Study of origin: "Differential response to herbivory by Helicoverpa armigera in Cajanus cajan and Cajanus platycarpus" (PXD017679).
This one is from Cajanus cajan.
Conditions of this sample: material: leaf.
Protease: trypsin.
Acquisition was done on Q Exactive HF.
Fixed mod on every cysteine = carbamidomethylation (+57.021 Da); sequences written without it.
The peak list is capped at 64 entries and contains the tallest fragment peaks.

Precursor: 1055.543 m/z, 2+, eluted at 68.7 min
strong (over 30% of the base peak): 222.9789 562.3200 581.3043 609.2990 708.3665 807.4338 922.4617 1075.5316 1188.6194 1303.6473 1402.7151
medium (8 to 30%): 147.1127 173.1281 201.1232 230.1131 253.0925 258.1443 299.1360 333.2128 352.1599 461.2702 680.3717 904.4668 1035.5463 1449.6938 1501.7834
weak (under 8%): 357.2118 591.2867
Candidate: SLGVDHVVDLGNENVTQSVK (near certain, 99%)
Modified residues: none
Elemental formula: C89H148N26O33
Matched intensity: 88%
Species: Cajanus cajan
Observed mass: 2109.071 Da
Order not shown by the fragments: S1-L2, D5-H6, G11-N12, E13-N14, S18-V19
Interpreted peaks: b7 at 708.3665 | y13 at 1402.7151 | b6 at 609.2990 | y5 at 562.3200 | y11 at 1188.6194 | y10 at 1075.5316 | y12 at 1303.6473 | b9 at 922.4617 | b8 at 807.4338 | a6 at 581.3043 | y14 at 1501.7834 | b10 at 1035.5463 | a7 at 680.3717 | y1 at 147.1127 | y3 at 333.2128 | b14 at 1449.6938 | b2 at 201.1232 | b3 at 258.1443 | VDH internal at 352.1599 | a2 at 173.1281 | TQ internal at 230.1131 | DH internal at 253.0925 | y4 at 461.2702 | y8 at 904.4668 | b4 at 357.2118 | b6-H2O at 591.2867